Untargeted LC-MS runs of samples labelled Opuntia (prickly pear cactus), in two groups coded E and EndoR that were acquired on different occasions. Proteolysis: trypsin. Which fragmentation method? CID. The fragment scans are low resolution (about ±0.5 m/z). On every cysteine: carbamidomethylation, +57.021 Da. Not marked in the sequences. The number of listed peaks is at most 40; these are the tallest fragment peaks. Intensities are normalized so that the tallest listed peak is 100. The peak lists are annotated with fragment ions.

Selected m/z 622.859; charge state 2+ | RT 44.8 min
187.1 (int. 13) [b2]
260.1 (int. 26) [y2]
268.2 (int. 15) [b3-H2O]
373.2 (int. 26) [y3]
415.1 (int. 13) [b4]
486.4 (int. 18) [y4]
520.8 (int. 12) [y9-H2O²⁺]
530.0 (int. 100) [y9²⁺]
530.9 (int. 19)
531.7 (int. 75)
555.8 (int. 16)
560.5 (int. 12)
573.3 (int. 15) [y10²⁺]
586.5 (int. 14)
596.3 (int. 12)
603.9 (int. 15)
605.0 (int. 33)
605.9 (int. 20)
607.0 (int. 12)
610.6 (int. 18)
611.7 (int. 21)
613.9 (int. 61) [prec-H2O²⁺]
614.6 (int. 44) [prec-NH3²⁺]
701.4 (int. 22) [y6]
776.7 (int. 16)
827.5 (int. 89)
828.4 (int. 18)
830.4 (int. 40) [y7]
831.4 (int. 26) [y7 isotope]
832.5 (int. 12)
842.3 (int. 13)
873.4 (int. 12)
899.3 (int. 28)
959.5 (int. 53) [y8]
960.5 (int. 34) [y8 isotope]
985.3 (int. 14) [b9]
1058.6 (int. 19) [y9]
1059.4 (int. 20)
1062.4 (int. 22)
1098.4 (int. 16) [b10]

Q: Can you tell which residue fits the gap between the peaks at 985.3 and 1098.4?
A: It works out to 113.1, which fits leucine or isoleucine (L/I) (residue mass 113.1).

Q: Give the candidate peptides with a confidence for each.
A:
  VSVEENTLIIK - 0.99